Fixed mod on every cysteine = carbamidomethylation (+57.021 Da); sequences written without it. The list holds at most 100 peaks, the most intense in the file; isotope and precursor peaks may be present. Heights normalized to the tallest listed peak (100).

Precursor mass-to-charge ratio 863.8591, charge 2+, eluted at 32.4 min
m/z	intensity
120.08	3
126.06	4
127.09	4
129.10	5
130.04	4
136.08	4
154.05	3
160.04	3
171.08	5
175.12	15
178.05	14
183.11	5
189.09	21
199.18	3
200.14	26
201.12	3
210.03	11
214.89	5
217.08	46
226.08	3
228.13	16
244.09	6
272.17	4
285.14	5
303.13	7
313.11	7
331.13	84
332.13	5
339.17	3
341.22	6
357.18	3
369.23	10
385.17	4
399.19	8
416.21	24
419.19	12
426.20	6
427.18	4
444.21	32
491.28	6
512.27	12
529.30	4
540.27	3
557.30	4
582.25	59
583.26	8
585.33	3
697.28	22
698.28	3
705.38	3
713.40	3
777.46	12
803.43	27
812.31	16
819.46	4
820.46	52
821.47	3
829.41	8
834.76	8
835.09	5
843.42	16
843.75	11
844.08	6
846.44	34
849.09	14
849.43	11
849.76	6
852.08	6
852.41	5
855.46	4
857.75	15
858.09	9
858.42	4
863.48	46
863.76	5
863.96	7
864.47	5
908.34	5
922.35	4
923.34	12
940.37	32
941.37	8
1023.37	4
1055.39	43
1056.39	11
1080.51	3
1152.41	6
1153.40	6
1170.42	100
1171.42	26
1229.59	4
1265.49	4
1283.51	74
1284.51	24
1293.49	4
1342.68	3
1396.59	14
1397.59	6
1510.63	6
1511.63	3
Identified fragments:
  419.19 y3 +RDE
  582.25 y4 +Y
  697.28 y5 +D
  812.31 y6 +D
  940.37 y7 +Q
  1055.39 y8 +D
  1170.42 y9 +D
  1283.51 y10 +L
  1396.59 y11 +L
  1510.63 y12 +N
  217.08 b2 +SE
  331.13 b3 +N
  444.21 b4 +L
  557.30 b5 +L
  922.35 y7-H2O
  923.34 y7-NH3
  1152.41 y9-H2O
  1153.40 y9-NH3
  1265.49 y10-H2O
  313.11 b3-H2O
  426.20 b4-H2O
  427.18 b4-NH3
  540.27 b5-NH3
  189.09 a2
  303.13 a3
  416.21 a4
  529.30 a5
  200.14 internal-NL-CO
  226.08 internal-EN-H2O
  228.13 internal-NL
  244.09 internal-EN
  339.17 internal-ENL-H2O
  341.22 internal-NLL
  357.18 internal-ENL
  136.08 immonium Y
  332.13 b3 M+1
  583.26 y4 M+1
  698.28 y5 M+1
  941.37 y7 M+1
  1056.39 y8 M+1
  1171.42 y9 M+1
  1284.51 y10 M+1
  1397.59 y11 M+1
  1511.63 y12 M+1
Candidate: SENLLDDQDDYRDE, confident
Modified residues: none | Elemental formula: C69H103N19O33 | Error: +4.1 ppm | Source protein: Histone protein (NITINOP_1822, A0A0S4KU28) | Order not fixed by the main ion series: S1-E2, R12-E14

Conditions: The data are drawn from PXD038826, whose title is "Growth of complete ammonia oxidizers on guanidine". Organism(s): Candidatus Nitrospira inopinata. Proteins were subjected to digestion with trypsin. Note that the data were acquired on Q Exactive HF with HCD fragmentation.